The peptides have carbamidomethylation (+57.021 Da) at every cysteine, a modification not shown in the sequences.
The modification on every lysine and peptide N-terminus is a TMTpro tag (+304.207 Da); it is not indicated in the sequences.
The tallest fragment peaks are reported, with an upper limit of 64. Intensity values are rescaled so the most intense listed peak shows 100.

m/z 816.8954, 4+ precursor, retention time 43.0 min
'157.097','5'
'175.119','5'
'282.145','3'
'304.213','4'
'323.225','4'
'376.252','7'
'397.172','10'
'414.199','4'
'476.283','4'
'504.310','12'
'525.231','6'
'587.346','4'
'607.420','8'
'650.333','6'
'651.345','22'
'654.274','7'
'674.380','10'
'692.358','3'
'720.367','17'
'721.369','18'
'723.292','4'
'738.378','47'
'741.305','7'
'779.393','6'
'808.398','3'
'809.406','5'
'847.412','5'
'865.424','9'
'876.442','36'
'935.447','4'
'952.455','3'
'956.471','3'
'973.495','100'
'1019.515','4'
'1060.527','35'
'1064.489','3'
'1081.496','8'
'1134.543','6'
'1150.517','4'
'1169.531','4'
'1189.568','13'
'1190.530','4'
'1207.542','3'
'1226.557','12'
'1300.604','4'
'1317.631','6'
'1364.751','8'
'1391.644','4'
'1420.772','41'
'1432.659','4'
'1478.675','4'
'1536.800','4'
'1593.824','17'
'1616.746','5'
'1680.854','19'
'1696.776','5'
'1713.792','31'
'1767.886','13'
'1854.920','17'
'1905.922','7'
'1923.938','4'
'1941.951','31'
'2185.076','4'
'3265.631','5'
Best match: SEEASGSESGVSSSSGDGPSAGSEIDKR (highly likely)
Monoisotopic mass: 3263.5523 Da
Mass error: +0.1 ppm
Intensity explained: 17%
Bonds covered: 9 of 27
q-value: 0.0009
Precursor neutral mass: 3263.552 Da
Marked peaks: 175.119 -> y1; 607.420 -> y2; 304.213 -> y2^2; 1420.772 -> y11; 650.333 -> b3; 721.369 -> b4; 808.398 -> b5; 865.424 -> b6; 952.455 -> b7; 1081.496 -> b8; 1923.938 -> y17-NH3; 847.412 -> b6-H2O; 1150.517 -> b9-H2O; 1207.542 -> b10-H2O

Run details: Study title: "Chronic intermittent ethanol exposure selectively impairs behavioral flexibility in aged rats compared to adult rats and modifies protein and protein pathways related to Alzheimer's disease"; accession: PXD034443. Organism: Rattus norvegicus. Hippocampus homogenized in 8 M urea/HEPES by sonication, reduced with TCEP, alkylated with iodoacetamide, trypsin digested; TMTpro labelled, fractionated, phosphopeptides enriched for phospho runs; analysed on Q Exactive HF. Sample details: material: hippocampus; time: young adult (8 weeks old at start); tmt mix: ethanol gavage and water gavage rats; fraction: 5. The protein sample was treated with trypsin for digestion. Data acquired on Q Exactive HF.